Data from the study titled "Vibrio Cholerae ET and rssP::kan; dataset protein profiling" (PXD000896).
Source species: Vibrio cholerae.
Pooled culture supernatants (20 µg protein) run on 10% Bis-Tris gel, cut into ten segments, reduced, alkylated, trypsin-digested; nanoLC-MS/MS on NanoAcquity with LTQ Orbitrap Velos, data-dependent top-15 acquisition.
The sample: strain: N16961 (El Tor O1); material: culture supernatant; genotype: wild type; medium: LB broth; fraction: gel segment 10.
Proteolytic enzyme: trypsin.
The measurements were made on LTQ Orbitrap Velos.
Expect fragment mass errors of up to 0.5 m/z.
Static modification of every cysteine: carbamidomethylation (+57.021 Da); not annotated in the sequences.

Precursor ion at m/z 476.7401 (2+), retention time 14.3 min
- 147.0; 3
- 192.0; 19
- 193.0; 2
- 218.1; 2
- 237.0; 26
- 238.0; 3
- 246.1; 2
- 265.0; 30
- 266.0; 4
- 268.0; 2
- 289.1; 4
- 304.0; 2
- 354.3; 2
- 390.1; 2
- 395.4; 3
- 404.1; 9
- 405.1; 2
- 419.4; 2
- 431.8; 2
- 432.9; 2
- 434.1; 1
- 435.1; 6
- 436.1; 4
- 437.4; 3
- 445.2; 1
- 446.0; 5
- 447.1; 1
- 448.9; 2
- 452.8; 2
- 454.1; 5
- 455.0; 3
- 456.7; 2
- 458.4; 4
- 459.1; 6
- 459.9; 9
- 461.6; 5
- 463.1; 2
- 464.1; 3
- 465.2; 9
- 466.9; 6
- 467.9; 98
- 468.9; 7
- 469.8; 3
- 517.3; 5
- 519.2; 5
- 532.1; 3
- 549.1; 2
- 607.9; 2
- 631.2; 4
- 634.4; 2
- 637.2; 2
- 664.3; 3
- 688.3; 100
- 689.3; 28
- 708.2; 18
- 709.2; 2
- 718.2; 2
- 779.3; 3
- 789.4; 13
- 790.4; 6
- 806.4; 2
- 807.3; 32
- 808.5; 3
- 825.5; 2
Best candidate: YTGNIDAAK
Certainty: very strong, 99%
Other candidates: n/a
Mods: none | Error: -0.5 ppm | Share of listed intensity explained: 63% | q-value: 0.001
Annotation:
y(1): 147.0
y(2): 218.1
a(2): 237.0
b(2): 265.0
y(3): 289.1
y(4): 404.1
y(4) iso1: 405.1
b(4): 436.1
p-18(2+): 467.9
y(5): 517.3
b(5)-17: 532.1
b(5): 549.1
y(6): 631.2
b(6): 664.3
y(7): 688.3
y(7) iso1: 689.3
b(7)-17: 718.2
y(8): 789.4
y(8) iso1: 790.4